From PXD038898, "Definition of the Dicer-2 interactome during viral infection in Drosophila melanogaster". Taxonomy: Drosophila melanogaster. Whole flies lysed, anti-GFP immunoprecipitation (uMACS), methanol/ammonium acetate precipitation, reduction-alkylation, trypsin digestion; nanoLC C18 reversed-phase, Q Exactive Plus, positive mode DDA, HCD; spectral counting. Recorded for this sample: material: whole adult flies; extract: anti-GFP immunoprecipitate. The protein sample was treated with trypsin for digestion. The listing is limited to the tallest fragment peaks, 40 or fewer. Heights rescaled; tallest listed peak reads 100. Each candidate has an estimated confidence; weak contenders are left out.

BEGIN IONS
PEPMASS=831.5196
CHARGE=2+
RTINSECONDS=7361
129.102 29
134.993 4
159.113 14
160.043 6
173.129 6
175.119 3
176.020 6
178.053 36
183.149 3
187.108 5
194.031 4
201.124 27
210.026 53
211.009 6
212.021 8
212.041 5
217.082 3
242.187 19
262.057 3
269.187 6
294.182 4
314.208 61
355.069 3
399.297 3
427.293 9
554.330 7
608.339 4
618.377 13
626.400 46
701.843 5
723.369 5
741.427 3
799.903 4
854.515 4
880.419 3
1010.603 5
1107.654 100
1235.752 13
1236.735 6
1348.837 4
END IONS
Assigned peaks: {"175.119": "y1", "626.400": "y6", "741.427": "y7", "854.515": "y8", "1010.603": "y10", "1107.654": "y11", "554.330": "y11^2", "1235.752": "y12", "618.377": "y12^2", "1348.837": "y13", "201.124": "b2", "314.208": "b3", "427.293": "b4", "173.129": "a2", "399.297": "a4", "242.187": "int(IK)"}
Rank 1: SLIIKPGVIDPAVIAR
Confidence: 0.99
Could also be: none
Mods: none; Chemical formula: C77H136N20O20; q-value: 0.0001; Observed mass: 1661.025 Da; Order not fixed by the main ion series: S1-L2, G7-V8, P11-A15